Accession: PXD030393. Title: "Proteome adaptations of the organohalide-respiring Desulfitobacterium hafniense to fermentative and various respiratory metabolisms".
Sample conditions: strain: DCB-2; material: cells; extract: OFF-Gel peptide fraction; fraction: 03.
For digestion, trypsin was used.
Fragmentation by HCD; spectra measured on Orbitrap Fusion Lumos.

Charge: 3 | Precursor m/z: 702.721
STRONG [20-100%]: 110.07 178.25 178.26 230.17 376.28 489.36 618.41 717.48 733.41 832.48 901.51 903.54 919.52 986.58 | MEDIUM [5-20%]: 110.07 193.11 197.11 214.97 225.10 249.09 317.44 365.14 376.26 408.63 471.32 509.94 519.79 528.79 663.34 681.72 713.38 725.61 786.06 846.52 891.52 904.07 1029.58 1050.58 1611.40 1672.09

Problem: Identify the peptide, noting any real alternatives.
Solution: [+229.1629]-AGLFDVSHM[+15.9949]GEVELK[+229.1629] 99%

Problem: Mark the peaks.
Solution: H immonium (110.07) | internal SH-CO (197.11) | internal SH (225.10) | intact tag (230.17) | y1 (376.28) | b3 (471.32) | y2 (489.36) | b8-H2O^2+ (519.79) | b8^2+ (528.79) | y3 (618.41) | y4 (717.48) | b5 (733.41) | b6 (832.48) | y5 (846.52) | a7 (891.52) | b7-H2O (901.51) | y6 (903.54) | b7 (919.52) | y7-CH4SO (986.58) | y7 (1050.58)

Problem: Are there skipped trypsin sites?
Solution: Zero missed sites.

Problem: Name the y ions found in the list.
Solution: y1, y2, y3, y4, y5, y6 and y7.